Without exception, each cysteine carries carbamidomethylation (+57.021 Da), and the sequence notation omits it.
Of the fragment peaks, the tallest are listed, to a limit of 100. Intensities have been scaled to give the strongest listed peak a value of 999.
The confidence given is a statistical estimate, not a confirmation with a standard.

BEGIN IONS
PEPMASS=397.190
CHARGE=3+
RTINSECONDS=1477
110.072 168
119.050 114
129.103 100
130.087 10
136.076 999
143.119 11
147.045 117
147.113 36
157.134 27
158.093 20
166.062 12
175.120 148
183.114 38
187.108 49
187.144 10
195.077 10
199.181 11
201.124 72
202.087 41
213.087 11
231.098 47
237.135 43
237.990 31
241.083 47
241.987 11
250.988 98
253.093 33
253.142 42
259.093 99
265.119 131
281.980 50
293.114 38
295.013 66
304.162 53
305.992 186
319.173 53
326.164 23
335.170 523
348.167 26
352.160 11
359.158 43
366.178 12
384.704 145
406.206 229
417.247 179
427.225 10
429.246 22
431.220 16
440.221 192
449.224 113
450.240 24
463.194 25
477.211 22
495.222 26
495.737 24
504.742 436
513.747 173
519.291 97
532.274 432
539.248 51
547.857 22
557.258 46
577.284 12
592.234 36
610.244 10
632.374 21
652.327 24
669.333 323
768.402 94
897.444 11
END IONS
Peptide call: YEEVHDLER (99%)
PTMs: none
Formula: C51H76N14O19
Theoretical neutral mass: 1188.5411 Da
Peaks accounted for:
175.120 y1 +R
304.162 y2 +E
417.247 y3 +L
532.274 y4 +D
669.333 y5 +H
335.170 y5^2+
768.402 y6 +V
384.704 y6^2+
897.444 y7 +E
449.224 y7^2+
513.747 y8^2+ +E
293.114 b2 +YE
158.093 y1-NH3
326.164 y5-H2O^2+
440.221 y7-H2O^2+
504.742 y8-H2O^2+
265.119 a2
231.098 internal EE-CO
237.135 internal VH
241.083 internal EE-H2O
253.093 internal HD
259.093 internal EE
348.167 internal EVH-H2O
352.160 internal VHD
366.178 internal EVH
495.222 internal EEVH
110.072 Imm-H
136.076 Imm-Y

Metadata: The sample was sourced from Homo sapiens. Spectra were acquired by HCD fragmentation.